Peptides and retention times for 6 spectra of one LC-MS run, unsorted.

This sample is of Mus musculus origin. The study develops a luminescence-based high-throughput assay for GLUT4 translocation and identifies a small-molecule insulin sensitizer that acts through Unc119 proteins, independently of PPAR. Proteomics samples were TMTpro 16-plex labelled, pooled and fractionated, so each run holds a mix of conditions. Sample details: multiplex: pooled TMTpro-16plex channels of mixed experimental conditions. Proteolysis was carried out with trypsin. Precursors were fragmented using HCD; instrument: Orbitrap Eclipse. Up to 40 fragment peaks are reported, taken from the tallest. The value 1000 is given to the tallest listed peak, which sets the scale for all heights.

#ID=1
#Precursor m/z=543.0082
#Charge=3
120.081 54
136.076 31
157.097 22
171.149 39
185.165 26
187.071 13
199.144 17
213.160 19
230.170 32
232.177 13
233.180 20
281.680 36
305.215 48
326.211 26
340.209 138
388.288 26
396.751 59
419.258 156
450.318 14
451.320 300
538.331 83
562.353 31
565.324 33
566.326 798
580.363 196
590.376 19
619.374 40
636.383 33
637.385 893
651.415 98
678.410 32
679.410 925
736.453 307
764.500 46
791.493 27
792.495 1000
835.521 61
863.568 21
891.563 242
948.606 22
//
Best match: (+304.21)-NFILVVGEK(+304.21) (0.99)
Explained peaks: 120.081 is Imm-F | 157.097 is int. VG | 171.149 is int. VV-CO | 185.165 is int. LV-CO | 187.071 is int. GE | 199.144 is int. VV | 213.160 is int. LV | 281.680 is y2-H2O++ | 305.215 is cleaved tag | 419.258 is b1 | 451.320 is y1 | 538.331 is a2 | 562.353 is y2-H2O | 566.326 is b2 | 580.363 is y2 | 619.374 is y3-H2O | 637.385 is y3 | 651.415 is a3 | 679.410 is b3 | 736.453 is y4 | 764.500 is a4 | 792.495 is b4 | 835.521 is y5 | 863.568 is a5 | 891.563 is b5 | 948.606 is y6
Recorded at 51.1 min

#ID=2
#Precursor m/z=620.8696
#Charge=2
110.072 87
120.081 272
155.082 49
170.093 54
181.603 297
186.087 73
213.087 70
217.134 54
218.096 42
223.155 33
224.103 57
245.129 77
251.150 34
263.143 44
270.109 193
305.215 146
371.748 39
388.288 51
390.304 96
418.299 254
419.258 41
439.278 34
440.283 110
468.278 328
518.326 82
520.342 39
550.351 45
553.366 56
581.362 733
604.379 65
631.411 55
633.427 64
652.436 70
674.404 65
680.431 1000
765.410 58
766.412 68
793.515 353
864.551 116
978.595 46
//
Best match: (+304.21)-YLVLANML (0.98)
Explained peaks: 186.087 is int. AN | 263.143 is y2 | 305.215 is cleaved tag | 440.283 is a1 | 468.278 is b1 | 553.366 is a2 | 581.362 is b2 | 652.436 is a3 | 680.431 is b3 | 793.515 is b4 | 864.551 is b5 | 978.595 is b6
Recorded at 84.7 min

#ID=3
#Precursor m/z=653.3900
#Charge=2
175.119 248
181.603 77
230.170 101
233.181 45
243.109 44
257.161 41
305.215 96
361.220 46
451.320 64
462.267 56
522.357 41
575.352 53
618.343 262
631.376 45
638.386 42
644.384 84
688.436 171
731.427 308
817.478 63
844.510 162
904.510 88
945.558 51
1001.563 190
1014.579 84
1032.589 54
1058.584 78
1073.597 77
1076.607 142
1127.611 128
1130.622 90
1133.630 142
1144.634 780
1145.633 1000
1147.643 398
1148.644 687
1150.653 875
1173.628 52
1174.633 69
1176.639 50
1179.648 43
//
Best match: (+304.21)-PSELLTSVR (0.99)
Explained peaks: 175.119 is y1 | 257.161 is y2-NH3 | 305.215 is cleaved tag | 361.220 is y3 | 462.267 is y4 | 575.352 is y5 | 618.343 is b3 | 644.384 is precursor-H2O++ | 688.436 is y6 | 731.427 is b4 | 817.478 is y7 | 844.510 is b5 | 904.510 is y8 | 945.558 is b6 | 1014.579 is b7-H2O | 1032.589 is b7
Recorded at 29.1 min

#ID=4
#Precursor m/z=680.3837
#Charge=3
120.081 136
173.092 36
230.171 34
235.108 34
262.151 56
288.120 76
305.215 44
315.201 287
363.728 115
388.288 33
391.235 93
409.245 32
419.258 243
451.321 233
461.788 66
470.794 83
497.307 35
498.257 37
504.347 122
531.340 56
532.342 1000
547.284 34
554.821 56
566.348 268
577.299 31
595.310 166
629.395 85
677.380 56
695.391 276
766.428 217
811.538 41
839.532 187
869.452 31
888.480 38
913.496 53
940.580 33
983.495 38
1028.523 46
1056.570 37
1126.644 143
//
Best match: (+304.21)-NLPPLTADFAEDK(+304.21) (0.99)
Explained peaks: 120.081 is Imm-F | 173.092 is int. TA | 288.120 is int. TAD | 305.215 is cleaved tag | 409.245 is int. PPLT | 419.258 is b1 | 451.321 is y1 | 498.257 is int. PLTAD | 504.347 is a2 | 532.342 is b2 | 566.348 is y2 | 595.310 is int. PPLTAD | 629.395 is b3 | 677.380 is y3-H2O | 695.391 is y3 | 766.428 is y4 | 811.538 is a5 | 839.532 is b5 | 913.496 is y5 | 940.580 is b6 | 1028.523 is y6 | 1126.644 is b8
Recorded at 49.6 min

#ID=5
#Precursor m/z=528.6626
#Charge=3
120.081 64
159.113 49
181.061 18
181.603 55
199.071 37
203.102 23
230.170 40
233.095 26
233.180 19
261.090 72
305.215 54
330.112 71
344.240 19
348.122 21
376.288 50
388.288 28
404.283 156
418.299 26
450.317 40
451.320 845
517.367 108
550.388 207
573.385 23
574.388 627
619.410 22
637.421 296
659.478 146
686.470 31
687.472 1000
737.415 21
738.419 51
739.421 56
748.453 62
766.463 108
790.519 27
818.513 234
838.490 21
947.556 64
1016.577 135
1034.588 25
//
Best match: (+304.21)-VLGLMESVK(+304.21) (0.99)
Explained peaks: 233.095 is int. ME-CO | 261.090 is int. ME | 305.215 is cleaved tag | 330.112 is int. MES-H2O | 348.122 is int. MES | 376.288 is a1 | 404.283 is b1 | 451.320 is y1 | 517.367 is b2 | 550.388 is y2 | 574.388 is b3 | 619.410 is y3-H2O | 637.421 is y3 | 659.478 is a4 | 687.472 is b4 | 748.453 is y4-H2O | 766.463 is y4 | 790.519 is a5 | 818.513 is b5 | 947.556 is b6 | 1016.577 is b7-H2O | 1034.588 is b7
Recorded at 59.0 min

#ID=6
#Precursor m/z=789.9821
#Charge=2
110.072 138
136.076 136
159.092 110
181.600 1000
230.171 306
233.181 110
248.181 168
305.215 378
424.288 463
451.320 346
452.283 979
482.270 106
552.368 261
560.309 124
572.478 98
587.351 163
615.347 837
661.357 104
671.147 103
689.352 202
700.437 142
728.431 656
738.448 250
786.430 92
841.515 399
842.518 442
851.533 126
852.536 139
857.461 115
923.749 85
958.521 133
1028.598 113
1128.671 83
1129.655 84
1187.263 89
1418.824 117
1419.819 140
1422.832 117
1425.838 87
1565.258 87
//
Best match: (+304.21)-FYILWTK(+304.21) (0.99)
Explained peaks: 136.076 is Imm-Y | 159.092 is Imm-W | 305.215 is cleaved tag | 424.288 is a1 | 451.320 is y1 | 452.283 is b1 | 552.368 is y2 | 587.351 is a2 | 615.347 is b2 | 700.437 is a3 | 728.431 is b3 | 738.448 is y3 | 841.515 is b4 | 851.533 is y4
Recorded at 68.6 min